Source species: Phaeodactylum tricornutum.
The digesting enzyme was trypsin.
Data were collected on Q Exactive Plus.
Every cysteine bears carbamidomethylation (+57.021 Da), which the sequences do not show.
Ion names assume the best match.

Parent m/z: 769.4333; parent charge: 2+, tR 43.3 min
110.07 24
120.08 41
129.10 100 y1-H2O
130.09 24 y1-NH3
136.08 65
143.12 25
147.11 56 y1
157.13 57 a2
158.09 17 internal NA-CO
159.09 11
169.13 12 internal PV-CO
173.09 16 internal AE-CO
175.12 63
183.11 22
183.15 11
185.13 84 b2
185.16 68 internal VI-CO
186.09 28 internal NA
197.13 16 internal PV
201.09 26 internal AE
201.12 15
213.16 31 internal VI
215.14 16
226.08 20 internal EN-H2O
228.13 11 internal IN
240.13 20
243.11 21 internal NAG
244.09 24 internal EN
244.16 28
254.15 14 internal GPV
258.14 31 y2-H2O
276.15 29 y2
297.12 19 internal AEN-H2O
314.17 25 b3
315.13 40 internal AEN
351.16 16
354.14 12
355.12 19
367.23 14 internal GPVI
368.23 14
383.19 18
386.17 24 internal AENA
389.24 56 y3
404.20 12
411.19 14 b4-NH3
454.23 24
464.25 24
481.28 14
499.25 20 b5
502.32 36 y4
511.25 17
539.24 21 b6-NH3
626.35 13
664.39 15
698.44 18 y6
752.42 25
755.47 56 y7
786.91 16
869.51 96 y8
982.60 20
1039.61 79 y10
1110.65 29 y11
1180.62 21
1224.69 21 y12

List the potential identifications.
- IAENAGINGPVIIEK: 99%

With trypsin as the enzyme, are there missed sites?
There are none.

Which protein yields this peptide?
Chaperonin GroEL, chloroplastic (groEL, A0T0H6), residues 456 to 470.